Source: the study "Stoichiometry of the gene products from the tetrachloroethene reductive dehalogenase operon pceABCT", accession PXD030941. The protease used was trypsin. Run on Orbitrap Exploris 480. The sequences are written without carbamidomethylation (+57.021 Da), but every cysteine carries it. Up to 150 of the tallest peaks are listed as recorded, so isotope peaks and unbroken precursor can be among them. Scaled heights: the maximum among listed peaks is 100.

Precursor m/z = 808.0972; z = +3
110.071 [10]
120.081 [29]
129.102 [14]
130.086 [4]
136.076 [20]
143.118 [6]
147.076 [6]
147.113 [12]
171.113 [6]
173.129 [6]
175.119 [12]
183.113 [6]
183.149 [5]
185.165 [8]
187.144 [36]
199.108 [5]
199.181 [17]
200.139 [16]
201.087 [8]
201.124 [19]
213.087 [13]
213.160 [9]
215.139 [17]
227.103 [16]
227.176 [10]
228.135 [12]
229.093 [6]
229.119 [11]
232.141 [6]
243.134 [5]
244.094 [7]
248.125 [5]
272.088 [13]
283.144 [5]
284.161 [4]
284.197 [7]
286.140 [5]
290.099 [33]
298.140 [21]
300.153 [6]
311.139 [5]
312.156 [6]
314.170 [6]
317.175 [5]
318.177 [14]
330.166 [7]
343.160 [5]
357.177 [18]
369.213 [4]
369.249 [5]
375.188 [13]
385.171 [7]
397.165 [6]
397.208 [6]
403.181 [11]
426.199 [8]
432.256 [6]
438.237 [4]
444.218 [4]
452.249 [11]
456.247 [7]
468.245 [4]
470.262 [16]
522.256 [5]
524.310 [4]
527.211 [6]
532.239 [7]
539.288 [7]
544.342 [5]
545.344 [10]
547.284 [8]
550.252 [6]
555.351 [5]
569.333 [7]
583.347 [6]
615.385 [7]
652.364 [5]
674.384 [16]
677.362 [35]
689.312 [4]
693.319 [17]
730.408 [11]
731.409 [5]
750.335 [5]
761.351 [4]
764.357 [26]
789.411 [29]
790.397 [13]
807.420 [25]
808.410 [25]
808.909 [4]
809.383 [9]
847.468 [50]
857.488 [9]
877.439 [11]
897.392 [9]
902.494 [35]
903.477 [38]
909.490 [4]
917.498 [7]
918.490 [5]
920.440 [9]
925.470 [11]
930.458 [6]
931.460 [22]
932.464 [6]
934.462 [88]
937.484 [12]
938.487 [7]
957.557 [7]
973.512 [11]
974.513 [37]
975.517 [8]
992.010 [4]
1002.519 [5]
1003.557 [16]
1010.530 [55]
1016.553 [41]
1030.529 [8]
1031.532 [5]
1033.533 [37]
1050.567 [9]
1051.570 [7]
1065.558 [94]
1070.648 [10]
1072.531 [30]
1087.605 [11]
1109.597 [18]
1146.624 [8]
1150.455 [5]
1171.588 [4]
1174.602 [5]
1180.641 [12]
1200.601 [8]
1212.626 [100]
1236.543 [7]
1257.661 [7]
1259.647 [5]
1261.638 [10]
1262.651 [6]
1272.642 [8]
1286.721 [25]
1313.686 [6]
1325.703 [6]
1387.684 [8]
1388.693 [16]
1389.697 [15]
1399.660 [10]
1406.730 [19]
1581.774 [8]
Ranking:
1. VQHPAQELLPEAVYGLPELYR | firm, 99%
Mods: none
Calculated monoisotopic mass: 2421.2692 Da
Precursor mass error: +0.2 ppm
Bond coverage: 9 of 20
Precursor neutral mass: 2421.270 Da
Order taken from the database: V1-Q2, H3-L8, P10-E11, G15-L16, P17-Y20
Fragment assignments: 110.071 immonium H | 136.076 immonium Y | 175.119 y1 | 200.139 a2 | 228.135 b2 | 298.140 internal PEA | 300.153 internal EAV | 397.208 internal PEAV | 426.199 internal PAQE | 652.364 internal PAQELL | 677.362 y5 | 847.468 y7 | 903.477 b8 | 1010.530 y8 | 1016.553 b9 | 1109.597 y9 | 1180.641 y10 | 1313.686 b12 | 1406.730 y12